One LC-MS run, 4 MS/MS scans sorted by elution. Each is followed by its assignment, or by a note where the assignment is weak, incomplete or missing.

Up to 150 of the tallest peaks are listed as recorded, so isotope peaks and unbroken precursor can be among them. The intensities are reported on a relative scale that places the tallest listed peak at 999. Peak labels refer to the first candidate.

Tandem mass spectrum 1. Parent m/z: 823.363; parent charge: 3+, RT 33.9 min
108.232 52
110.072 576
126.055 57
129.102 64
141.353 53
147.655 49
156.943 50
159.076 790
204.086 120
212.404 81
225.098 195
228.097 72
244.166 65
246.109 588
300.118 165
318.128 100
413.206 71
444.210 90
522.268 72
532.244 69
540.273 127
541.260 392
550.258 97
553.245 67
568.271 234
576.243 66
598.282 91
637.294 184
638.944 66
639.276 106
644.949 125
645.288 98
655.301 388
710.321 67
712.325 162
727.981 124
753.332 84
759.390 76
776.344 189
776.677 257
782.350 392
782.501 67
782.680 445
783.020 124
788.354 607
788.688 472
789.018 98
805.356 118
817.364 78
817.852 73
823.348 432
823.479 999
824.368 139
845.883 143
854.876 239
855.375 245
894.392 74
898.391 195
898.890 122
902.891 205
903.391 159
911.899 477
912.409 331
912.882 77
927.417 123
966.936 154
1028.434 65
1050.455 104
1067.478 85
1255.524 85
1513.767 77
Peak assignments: no assignments
Proposed peptide: unassigned

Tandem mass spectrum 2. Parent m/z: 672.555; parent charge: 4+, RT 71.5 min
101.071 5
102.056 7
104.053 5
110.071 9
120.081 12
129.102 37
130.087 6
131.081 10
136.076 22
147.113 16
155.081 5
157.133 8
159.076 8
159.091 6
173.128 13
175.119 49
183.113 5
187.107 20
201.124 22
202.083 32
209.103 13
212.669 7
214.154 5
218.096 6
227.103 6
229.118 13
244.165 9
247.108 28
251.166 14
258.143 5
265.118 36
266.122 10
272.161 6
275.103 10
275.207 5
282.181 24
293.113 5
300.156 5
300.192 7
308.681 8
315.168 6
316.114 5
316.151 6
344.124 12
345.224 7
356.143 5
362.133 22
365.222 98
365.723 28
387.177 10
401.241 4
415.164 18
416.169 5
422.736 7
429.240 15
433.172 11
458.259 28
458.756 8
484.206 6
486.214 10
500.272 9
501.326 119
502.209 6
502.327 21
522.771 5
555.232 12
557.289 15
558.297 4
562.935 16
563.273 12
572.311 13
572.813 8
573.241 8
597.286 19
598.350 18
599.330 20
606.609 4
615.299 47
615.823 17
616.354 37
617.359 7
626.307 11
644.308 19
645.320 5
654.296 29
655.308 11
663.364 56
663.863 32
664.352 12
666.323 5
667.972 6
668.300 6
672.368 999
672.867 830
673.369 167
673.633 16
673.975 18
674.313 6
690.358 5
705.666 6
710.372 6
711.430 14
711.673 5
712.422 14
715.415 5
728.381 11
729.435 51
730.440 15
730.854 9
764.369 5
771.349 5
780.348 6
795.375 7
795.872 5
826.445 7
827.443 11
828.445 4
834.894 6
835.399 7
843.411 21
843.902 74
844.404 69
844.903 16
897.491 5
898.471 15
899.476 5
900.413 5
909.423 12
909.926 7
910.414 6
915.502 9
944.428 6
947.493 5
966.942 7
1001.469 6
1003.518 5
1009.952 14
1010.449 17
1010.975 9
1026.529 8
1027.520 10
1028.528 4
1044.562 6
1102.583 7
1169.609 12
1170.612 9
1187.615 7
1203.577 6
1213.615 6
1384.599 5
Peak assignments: no assignments
Proposed peptide: no peptide assigned

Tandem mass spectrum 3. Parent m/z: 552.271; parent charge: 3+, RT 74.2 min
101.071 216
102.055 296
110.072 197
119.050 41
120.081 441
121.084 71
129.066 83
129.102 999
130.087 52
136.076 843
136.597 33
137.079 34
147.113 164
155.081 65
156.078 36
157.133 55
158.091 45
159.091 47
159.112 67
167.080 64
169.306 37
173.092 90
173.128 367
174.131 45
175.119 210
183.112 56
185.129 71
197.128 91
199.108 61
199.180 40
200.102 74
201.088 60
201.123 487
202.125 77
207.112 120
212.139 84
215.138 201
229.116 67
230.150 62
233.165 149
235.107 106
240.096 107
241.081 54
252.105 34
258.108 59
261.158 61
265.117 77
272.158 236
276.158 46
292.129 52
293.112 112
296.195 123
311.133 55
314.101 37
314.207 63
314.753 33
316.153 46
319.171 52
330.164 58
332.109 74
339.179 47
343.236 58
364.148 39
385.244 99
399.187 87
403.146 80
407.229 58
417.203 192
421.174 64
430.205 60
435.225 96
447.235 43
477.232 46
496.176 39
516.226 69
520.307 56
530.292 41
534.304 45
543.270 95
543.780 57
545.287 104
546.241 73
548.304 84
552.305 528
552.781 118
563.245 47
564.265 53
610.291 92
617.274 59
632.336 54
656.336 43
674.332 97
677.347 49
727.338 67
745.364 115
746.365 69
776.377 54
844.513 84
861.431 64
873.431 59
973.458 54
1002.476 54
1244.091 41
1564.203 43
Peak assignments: no assignments
Proposed peptide: unknown

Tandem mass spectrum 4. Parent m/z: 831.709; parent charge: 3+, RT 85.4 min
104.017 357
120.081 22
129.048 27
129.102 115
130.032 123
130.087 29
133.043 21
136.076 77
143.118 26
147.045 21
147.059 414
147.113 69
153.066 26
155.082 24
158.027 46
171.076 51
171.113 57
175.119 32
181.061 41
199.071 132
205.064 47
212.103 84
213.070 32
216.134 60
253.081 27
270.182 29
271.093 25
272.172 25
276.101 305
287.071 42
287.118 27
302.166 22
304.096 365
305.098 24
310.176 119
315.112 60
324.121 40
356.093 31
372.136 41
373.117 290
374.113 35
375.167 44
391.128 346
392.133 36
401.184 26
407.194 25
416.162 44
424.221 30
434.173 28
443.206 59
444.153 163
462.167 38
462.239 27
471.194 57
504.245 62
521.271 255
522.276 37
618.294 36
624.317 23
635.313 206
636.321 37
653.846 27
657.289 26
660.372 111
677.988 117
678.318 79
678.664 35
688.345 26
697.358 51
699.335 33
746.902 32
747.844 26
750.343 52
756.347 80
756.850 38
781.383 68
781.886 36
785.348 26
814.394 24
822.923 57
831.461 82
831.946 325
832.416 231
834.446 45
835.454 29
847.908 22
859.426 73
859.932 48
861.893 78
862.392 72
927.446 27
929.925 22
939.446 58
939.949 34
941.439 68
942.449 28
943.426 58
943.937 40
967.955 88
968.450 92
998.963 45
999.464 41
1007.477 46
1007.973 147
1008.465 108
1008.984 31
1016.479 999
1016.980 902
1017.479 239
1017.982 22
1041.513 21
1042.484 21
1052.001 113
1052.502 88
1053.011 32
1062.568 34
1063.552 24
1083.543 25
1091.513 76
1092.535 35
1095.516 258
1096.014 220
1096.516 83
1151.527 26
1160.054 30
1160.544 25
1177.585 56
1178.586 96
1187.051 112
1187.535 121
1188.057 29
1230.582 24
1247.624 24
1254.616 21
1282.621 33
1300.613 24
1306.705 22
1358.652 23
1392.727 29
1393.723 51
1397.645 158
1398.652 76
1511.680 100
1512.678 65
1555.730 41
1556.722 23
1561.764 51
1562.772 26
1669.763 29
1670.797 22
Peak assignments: no assignments
Proposed peptide: none found

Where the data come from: Derived from Mus musculus. Sample details: genotype: wild type; material: intestine; extract: integral membrane fraction (carbonate-extracted); time: adult. Cleavage enzyme: trypsin.